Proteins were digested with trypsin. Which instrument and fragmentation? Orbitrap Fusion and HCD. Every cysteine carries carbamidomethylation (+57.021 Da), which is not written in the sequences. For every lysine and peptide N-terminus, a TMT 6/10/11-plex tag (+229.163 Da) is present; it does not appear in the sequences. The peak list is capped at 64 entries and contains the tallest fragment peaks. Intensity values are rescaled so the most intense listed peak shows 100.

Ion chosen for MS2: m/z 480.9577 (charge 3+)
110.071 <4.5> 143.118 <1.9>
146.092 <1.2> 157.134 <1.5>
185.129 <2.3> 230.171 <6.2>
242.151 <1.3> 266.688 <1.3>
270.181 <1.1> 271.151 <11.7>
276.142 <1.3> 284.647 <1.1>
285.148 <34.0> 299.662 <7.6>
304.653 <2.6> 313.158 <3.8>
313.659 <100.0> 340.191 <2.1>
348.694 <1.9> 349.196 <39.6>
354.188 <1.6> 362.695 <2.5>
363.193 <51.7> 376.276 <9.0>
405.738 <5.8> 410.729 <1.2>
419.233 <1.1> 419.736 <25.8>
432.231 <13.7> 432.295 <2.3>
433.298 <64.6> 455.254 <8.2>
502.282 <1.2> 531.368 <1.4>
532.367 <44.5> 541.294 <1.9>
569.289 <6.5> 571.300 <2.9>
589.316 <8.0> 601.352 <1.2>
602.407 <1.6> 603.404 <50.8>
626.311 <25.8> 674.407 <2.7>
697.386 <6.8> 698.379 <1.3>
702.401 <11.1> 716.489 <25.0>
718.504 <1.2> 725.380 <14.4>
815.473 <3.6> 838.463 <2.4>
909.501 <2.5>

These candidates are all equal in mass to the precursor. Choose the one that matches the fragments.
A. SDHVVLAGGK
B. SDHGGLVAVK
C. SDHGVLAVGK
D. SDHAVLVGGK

Answer: C

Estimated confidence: 99%
Interpreted peaks: 110.07: H immonium, 157.13: internal-LA-CO, 185.13: internal-LA, 230.17: whole tag, 266.69: y(3)^2+, 270.18: internal-GVL, 276.14: b(3)-H2O^2+, 285.15: b(3)^2+, 304.65: b(4)-H2O^2+, 313.66: b(4)^2+, 354.19: b(5)-H2O^2+, 363.19: b(5)^2+, 376.28: y(1), 410.73: b(6)-H2O^2+, 419.74: b(6)^2+, 432.23: b(2), 433.30: y(2), 455.25: b(7)^2+, 532.37: y(3), 541.29: a(3), 569.29: b(3), 603.40: y(4), 626.31: b(4), 697.39: a(5), 716.49: y(5), 725.38: b(5), 838.46: b(6), 909.50: b(7)